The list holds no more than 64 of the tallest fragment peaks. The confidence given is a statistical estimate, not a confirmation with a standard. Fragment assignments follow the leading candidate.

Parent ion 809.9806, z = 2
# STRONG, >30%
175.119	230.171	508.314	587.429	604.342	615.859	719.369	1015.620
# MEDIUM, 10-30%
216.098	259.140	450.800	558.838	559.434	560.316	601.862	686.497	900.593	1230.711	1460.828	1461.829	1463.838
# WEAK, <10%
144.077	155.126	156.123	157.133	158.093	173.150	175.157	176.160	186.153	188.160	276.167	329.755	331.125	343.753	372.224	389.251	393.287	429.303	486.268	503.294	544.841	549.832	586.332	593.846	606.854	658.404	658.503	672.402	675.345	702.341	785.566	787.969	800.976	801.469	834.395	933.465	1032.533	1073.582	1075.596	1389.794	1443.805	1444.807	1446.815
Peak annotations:
ion	m/z
y5	604.342
y6	719.369
intact tag	230.171
y1	175.119
b7++	615.859
b1	587.429
b5++	508.314
b5	1015.620
b4	900.593
b7	1230.711
b6++	558.838
a1	559.434
y2-NH3	259.140
b2	686.497
int(TN)	216.098
y9	1032.533
y2	276.167
y1-NH3	158.093
b7-H2O++	606.854
precursor-NH3++	801.469
a2	658.503
y8	933.465
y4-NH3	486.268
b3	785.566
b8++	672.402
y7	834.395
precursor-H2O++	800.976
y4	503.294
y5-H2O	586.332
b6-H2O++	549.832
int(DTN)	331.125
y3-NH3	372.224
y3	389.251
y6-NH3	702.341
Hits:
#1 (tmt)-K(tmt)VVDDTNITR (0.99)
Modified residues: a TMT 6/10/11-plex tag on the N-terminus and a TMT 6/10/11-plex tag on K1 | Elemental formula: C64[13C]8H125N17[15N]2O22 | Monoisotopic mass: 1617.9456 Da | Precursor error: +0.7 ppm | Bond coverage: 9 of 9 | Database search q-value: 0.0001 | Protein match: Keratin, type I cytoskeletal 18 (Krt18, P05784) | Residues: 180-189

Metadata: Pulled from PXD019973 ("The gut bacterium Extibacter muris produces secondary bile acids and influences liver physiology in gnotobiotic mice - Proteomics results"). The sample under study is from Mus musculus. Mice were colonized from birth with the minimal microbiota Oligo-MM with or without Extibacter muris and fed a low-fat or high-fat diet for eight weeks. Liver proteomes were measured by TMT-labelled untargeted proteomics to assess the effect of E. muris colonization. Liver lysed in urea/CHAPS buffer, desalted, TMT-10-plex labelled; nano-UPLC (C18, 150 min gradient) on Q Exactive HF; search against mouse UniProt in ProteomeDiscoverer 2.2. Conditions of this sample: material: liver. Protease: trypsin. These spectra were measured on Q Exactive HF.